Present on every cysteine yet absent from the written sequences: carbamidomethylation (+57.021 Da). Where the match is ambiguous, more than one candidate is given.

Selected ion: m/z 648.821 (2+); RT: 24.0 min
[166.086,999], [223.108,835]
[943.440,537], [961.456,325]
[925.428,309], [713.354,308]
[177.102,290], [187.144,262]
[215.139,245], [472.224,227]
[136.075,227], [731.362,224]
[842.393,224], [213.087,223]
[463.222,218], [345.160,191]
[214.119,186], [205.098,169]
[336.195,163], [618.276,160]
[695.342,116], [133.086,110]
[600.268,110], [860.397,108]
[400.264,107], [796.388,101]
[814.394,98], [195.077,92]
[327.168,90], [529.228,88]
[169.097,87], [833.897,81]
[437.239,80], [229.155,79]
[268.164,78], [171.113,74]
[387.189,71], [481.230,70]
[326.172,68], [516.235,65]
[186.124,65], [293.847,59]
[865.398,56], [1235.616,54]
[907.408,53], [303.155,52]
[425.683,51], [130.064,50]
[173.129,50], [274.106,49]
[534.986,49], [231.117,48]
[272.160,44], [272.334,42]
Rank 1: ESKSDALETLGF (confident, 99%)
Modifications: none | Theoretical neutral mass: 1295.6245 Da | Matched intensity: 62% | Cleavages seen: 6 of 11 | Residues whose order the peaks leave open: E1-A6
Interpreted peaks: 166.086 y1+, 171.113 int. LG, 187.144 int. TL-CO, 205.098 y2-H2O+, 215.139 int. TL, 223.108 y2+, 272.160 int. TLG, 274.106 int. SDA, 327.168 b3-H2O+, 336.195 y3+, 387.189 int. SDAL, 437.239 y4+, 472.224 b9-H2O++, 481.230 b9++, 529.228 b5-H2O+, 600.268 b6-H2O+, 618.276 b6+, 713.354 b7-H2O+, 731.362 b7+, 842.393 b8-H2O+, 860.397 b8+, 943.440 b9-H2O+, 961.456 b9+

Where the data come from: Proteolysis was carried out with chymotrypsin. MS instrument: Q Exactive | fragmentation: HCD.